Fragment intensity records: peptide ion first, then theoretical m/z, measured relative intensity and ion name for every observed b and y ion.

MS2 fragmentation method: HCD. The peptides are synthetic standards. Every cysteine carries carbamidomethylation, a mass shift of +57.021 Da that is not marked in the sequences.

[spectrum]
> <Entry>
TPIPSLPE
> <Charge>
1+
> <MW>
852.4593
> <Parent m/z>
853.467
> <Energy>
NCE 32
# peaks
199.108,11.0 [b2]|245.113,100.0 [y2]
312.192,26.0 [b3]|358.197,14.0 [y3]
409.245,7.0 [b4]|496.277,16.0 [b5]
542.282,58.0 [y5]|609.361,25.0 [b6]

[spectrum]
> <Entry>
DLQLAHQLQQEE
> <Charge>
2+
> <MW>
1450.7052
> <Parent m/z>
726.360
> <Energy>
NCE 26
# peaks
148.060,31.0 [y1]|229.118,18.0 [b2]
277.103,27.0 [y2]|357.177,36.0 [b3]
405.162,32.0 [y3]|460.253,6.0 [b8^2]
470.261,13.0 [b4]|524.283,30.0 [b9^2]
533.220,9.0 [y4]|541.298,9.0 [b5]
588.312,32.0 [b10^2]|612.304,3.0 [y10^2]
652.833,26.0 [b11^2]|678.357,17.0 [b6]
806.416,35.0 [b7]|911.422,9.0 [y7]
919.500,80.0 [b8]|982.459,13.0 [y8]
1047.558,100.0 [b9]|1095.543,12.0 [y9]
1175.617,39.0 [b10]|1223.601,3.0 [y10]
1304.659,3.0 [b11]

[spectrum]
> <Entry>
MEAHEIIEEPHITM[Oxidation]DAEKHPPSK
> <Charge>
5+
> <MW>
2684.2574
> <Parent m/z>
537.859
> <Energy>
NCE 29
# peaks
147.113,31.0 [y1]|214.629,4.0 [y4^2]
234.145,5.0 [y2]|261.090,13.0 [b2]
283.158,14.0 [y5^2]|299.618,8.0 [b5^2]
331.198,8.0 [y3]|347.206,9.0 [y6^2]
428.250,100.0 [y4]|447.246,19.0 [y8^2]
469.186,9.0 [b4]|502.917,16.0 [y13^3]
504.759,6.0 [y9^2]|535.268,94.0 [y14^3]
565.309,18.0 [y5]|578.277,6.0 [y10^2]
598.229,17.0 [b5]|621.297,14.0 [y16^3]
628.801,18.0 [y11^2]|658.801,5.0 [b11^2]
658.991,18.0 [y17^3]|685.343,29.0 [y12^2]
711.313,31.0 [b6]|753.872,8.0 [y13^2]
802.398,21.0 [y14^2]|824.397,11.0 [b7]
896.898,6.0 [b15^2]|931.441,12.0 [y16^2]
953.440,7.0 [b8]|987.983,9.0 [y17^2]

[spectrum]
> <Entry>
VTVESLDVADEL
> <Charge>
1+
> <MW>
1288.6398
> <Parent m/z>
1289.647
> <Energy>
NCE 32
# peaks
201.123,100.0 [b2]|300.192,27.9 [b3]
429.234,69.8 [b4]|516.266,39.5 [b5]
629.350,14.0 [b6]|744.377,87.2 [b7]
843.446,10.5 [b8]

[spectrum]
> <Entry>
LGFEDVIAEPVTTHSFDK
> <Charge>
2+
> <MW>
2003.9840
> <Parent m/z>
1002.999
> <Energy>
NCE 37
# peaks
147.113,14.0 [y1]|171.113,11.0 [b2]
262.140,20.0 [y2]|318.181,24.0 [b3]
409.208,19.0 [y3]|447.224,27.0 [b4]
496.240,60.0 [y4]|562.251,47.0 [b5]
616.301,25.0 [y11^2]|633.299,89.0 [y5]
661.319,13.0 [b6]|734.347,43.0 [y6]
835.394,52.0 [y7]|934.463,7.0 [y8]
1031.516,100.0 [y9]|1160.558,20.0 [y10]
1231.595,48.0 [y11]|1344.679,23.0 [y12]
1443.748,5.0 [y13]|1558.775,6.0 [y14]
1687.817,3.0 [y15]

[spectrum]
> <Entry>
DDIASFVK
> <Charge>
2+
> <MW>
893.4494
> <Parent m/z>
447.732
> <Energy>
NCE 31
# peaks
147.113,19.0 [y1]|231.061,30.0 [b2]
246.181,27.0 [y2]|344.145,6.0 [b3]
393.250,11.0 [y3]|480.282,34.0 [y4]
551.319,100.0 [y5]|664.403,35.0 [y6]
779.430,3.0 [y7]

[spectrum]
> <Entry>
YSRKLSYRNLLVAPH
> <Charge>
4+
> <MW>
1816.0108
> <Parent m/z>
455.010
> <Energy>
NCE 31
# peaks
156.077,81.0 [y1]|212.121,4.0 [y4^2]
251.103,1.0 [b2]|253.130,100.0 [y2]
324.167,22.0 [y3]|324.695,17.0 [b5^2]
325.205,5.0 [y6^2]|352.198,1.0 [b8^3]
368.211,2.0 [b6^2]|390.212,15.0 [b9^3]
390.552,8.0 [y10^3]|407.204,3.0 [b3]
423.235,33.0 [y4]|427.907,24.0 [b10^3]
428.247,17.0 [y11^3]|465.602,16.0 [b11^3]
498.624,5.0 [b12^3]|522.303,2.0 [b13^3]
522.979,4.0 [y13^3]|527.793,2.0 [b8^2]
535.299,11.0 [b4]|536.319,6.0 [y5]
541.809,4.0 [y9^2]|551.990,49.0 [y14^3]
584.815,24.0 [b9^2]|585.325,30.0 [y10^2]
641.357,45.0 [b10^2]|641.867,33.0 [y11^2]
648.383,1.0 [b5]|697.899,30.0 [b11^2]
747.433,15.0 [b12^2]|782.952,9.0 [b13^2]
783.965,4.0 [y13^2]|831.478,1.0 [b14^2]

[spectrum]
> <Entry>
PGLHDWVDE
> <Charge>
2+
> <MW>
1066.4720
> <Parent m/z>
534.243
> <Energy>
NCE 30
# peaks
148.060,54.0 [y1]|155.081,8.0 [b2]
260.629,7.0 [b5^2]|263.087,100.0 [y2]
268.166,4.0 [b3]|353.669,74.0 [b6^2]
362.156,7.0 [y3]|403.203,13.0 [b7^2]
405.224,27.0 [b4]|460.717,90.0 [b8^2]
520.251,68.0 [b5]|548.235,4.0 [y4]
706.331,56.0 [b6]|805.399,35.0 [b7]
920.426,23.0 [b8]|970.427,3.0 [y8]

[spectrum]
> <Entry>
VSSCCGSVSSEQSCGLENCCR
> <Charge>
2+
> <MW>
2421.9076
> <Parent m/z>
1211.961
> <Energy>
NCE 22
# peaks
495.180,14.3 [y3]|609.223,42.8 [y4]
738.255,57.1 [b7]|837.323,42.8 [b8]
908.371,42.8 [y7]|1068.402,42.8 [y8]
1118.911,42.8 [y19^2]|1155.434,57.1 [y9]
1162.427,14.3 [y20^2]|1268.488,28.6 [b12]
1283.493,42.8 [y10]|1412.535,14.3 [y11]
1499.567,28.6 [y12]|1586.599,100.0 [y13]
1685.656,28.6 [b16]

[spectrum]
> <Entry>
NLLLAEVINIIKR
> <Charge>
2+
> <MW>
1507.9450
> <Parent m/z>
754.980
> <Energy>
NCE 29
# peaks
175.119,15.0 [y1]|228.134,48.0 [b2]
303.214,6.0 [y2]|341.218,81.0 [b3]
416.298,6.0 [y3]|454.302,17.0 [b4]
525.340,11.0 [b5]|528.332,7.0 [y9^2]
529.382,3.0 [y4]|584.874,23.0 [y10^2]
641.416,46.0 [y11^2]|643.425,17.0 [y5]
654.382,8.0 [b6]|697.958,5.0 [y12^2]
753.451,9.0 [b7]|756.509,32.0 [y6]
855.577,32.0 [y7]|866.535,4.0 [b8]
980.578,1.0 [b9]|984.620,52.0 [y8]
1055.657,100.0 [y9]|1093.662,4.0 [b10]
1168.741,82.0 [y10]|1281.825,26.0 [y11]

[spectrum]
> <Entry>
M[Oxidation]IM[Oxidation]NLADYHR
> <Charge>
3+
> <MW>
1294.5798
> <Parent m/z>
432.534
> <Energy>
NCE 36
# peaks
156.593,13.0 [y2^2]|175.119,79.0 [y1]
238.124,25.0 [y3^2]|261.127,16.0 [b2]
295.638,10.0 [y4^2]|312.178,56.0 [y2]
331.156,6.0 [y5^2]|387.698,2.0 [y6^2]
408.162,14.0 [b3]|475.241,100.0 [y3]
522.205,19.0 [b4]|590.268,87.0 [y4]
635.289,5.0 [b5]|661.305,62.0 [y5]
774.389,10.0 [y6]|888.432,8.0 [y7]